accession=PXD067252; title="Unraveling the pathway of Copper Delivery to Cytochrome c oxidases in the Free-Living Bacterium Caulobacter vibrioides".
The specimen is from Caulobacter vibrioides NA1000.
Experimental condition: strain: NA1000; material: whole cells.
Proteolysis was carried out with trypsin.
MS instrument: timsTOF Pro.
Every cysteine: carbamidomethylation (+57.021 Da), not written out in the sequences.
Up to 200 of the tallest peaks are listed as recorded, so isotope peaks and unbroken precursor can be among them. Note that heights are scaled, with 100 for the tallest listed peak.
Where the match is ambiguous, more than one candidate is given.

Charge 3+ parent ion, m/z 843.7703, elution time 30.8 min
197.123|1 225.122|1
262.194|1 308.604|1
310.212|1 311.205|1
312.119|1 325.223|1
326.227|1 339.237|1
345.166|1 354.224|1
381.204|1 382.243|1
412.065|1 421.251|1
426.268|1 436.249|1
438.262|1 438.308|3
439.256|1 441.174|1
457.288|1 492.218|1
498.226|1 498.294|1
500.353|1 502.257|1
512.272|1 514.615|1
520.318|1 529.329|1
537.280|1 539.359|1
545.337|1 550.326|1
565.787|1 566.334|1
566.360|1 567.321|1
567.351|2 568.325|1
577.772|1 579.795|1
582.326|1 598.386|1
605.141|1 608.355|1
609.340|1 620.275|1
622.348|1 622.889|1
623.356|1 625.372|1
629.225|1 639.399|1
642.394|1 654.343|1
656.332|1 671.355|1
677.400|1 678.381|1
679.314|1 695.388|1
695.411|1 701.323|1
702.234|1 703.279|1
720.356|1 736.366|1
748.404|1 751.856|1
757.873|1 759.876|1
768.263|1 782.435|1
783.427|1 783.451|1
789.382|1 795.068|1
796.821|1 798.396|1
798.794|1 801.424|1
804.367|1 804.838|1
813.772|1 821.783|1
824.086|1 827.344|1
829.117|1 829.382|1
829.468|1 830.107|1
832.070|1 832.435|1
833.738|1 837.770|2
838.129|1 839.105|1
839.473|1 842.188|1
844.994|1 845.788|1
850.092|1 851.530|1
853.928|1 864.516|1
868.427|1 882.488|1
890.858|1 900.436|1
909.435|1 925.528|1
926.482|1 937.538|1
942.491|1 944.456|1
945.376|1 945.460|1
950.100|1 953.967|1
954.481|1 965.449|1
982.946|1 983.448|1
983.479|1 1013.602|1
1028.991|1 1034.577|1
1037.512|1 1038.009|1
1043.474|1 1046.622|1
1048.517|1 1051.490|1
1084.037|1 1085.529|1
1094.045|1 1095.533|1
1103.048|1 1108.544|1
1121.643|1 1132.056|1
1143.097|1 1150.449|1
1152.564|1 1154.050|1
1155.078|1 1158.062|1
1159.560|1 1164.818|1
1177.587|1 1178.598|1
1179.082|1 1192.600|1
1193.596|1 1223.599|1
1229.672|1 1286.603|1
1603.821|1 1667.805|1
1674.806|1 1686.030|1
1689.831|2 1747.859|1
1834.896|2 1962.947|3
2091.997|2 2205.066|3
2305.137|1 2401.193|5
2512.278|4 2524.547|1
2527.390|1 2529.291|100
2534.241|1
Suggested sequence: KPVLEGASGSACEGMLSGRPTVVAR (prob. 0.90)
PTMs: only the fixed ones
Monoisotopic mass: 2528.2839 Da
Precursor error: +2.0 ppm
Bond coverage: 11 of 24
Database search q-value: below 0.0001
Protein's organism: Caulobacter vibrioides
Observed mass: 2528.289 Da
Residues whose order the peaks leave open: P2-V3, G6-A7, A11-E13, G14-R19, T21-R25
What each peak is:
545.337  y5
642.394  y6
622.348  y12²⁺
1603.821  y15
1747.859  y17
1834.896  y18
1962.947  y20
2091.997  y21
2205.066  y22
1103.048  y22²⁺
2401.193  y24
325.223  b3
438.308  b4
567.351  b5
695.411  b7
782.435  b8
839.473  b9
1286.603  b13
944.456  b19²⁺
625.372  y6-NH3
925.528  y9-NH3
909.435  y18-NH3²⁺
1094.045  y22-H2O²⁺
1192.600  y24-NH3²⁺
550.326  b5-NH3
677.400  b7-H2O
678.381  b7-NH3
829.382  b17-NH3²⁺
1084.037  b22-H2O²⁺
539.359  a5
837.770  precursor-H2O³⁺
2529.291  precursor
326.227  b3 isotope